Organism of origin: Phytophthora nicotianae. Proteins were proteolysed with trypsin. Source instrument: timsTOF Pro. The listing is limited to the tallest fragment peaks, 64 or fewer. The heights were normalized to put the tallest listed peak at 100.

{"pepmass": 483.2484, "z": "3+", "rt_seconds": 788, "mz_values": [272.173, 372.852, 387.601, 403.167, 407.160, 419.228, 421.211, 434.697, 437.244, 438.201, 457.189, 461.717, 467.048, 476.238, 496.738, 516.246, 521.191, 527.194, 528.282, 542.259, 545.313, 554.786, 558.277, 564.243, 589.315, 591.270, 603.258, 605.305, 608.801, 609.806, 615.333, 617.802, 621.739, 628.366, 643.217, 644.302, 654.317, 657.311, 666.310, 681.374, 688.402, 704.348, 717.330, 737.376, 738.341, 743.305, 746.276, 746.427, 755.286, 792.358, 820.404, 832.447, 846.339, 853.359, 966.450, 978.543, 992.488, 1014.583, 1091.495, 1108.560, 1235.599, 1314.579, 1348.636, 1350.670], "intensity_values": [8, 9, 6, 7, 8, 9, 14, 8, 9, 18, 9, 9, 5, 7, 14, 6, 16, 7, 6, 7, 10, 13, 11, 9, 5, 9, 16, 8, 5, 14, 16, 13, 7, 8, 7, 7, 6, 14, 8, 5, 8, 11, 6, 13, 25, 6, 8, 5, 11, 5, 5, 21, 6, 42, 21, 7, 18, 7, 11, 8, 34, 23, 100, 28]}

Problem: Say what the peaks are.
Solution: y4 = 476.238, y5 +I = 589.315, y7 +DK = 832.447, y8 +C[Carbamidomethyl] = 992.488, y8++ = 496.738, y10++ +EL = 617.802, y11 +N = 1348.636, y10-H2O++ = 608.801, y11-NH3++ = 666.310, b9-H2O++ = 542.259, internal ELC[Carbamidomethyl] = 403.167

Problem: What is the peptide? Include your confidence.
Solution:
1) VNELC[Carbamidomethyl]DKIEAEK 0.85
2) anything else 0.15